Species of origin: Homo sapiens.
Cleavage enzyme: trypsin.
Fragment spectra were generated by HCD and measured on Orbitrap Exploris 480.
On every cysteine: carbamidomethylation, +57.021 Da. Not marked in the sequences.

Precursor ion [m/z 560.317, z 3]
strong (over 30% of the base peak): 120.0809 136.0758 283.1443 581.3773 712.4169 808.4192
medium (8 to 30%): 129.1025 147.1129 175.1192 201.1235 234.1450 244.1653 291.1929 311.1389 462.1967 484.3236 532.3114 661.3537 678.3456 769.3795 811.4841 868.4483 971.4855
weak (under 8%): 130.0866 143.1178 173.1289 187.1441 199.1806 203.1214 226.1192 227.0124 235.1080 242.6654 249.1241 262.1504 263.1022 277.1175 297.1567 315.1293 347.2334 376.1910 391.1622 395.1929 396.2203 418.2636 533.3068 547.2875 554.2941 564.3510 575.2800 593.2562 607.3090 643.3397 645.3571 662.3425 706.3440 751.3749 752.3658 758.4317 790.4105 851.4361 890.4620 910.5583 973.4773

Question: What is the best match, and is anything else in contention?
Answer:
- LGPQASSQVVMPPLVR - confident

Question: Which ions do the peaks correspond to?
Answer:
143.1178: a2
175.1192: y1
242.6654: y4 2+
291.1929: y5 2+
297.1567: PQA internal
396.2203: b4
484.3236: y4
554.2941: b6
564.3510: y5-NH3
581.3773: y5
712.4169: y6
751.3749: b8-H2O
752.3658: b8-NH3
769.3795: b8
811.4841: y7
851.4361: b9-NH3
868.4483: b9
910.5583: y8
Further peaks fit a co-eluting peptide: FYFENALSK/2 at m/z 559.78, with y1 147.1129, y2 234.1450, b2 311.1389, y4 418.2636, y5 532.3114, y6 661.3537, y7 808.4192, y8 971.4855